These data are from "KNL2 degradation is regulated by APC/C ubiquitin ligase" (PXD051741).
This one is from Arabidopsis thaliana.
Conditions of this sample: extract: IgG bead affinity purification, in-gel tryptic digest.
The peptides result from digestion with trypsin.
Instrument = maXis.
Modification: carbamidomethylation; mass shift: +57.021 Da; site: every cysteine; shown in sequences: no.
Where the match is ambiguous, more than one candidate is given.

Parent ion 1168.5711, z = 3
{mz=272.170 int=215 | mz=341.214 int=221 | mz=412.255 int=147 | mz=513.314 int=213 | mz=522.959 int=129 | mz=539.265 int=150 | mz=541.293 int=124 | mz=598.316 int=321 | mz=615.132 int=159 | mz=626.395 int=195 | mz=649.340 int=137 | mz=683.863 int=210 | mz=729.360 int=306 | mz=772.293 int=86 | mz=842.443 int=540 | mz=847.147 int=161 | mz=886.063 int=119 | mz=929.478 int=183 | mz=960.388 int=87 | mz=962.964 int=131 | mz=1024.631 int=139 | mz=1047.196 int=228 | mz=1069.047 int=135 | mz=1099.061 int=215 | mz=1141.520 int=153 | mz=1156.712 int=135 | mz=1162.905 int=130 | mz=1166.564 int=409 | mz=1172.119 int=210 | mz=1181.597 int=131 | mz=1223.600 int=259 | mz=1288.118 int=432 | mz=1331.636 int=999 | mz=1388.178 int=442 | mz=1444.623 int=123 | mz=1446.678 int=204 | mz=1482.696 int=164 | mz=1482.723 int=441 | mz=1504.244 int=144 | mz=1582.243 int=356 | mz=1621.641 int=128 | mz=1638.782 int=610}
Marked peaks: 683.863 y12^2, 1223.600 y21^2, 1288.118 y22^2 +E, 1331.636 y23^2 +S, 1388.178 y24^2 +L, 1582.243 y28^2, 1638.782 y29^2 +L, 341.214 b3 +VQL, 412.255 b4 +A, 541.293 b5 +E, 598.316 b6 +G, 729.360 b7 +M, 842.443 b8 +L, 929.478 b9 +S, 1162.905 p-NH3^3
Best hit: VQLAEGMLSESYTFFSEAFSILQQVTGPMHR [fairly high, 90%]
Intensity explained: 53%; Backbone bonds with an ion: 10 of 30; Stretches of unproven order: V1-Q2, S11-F19, S20-R31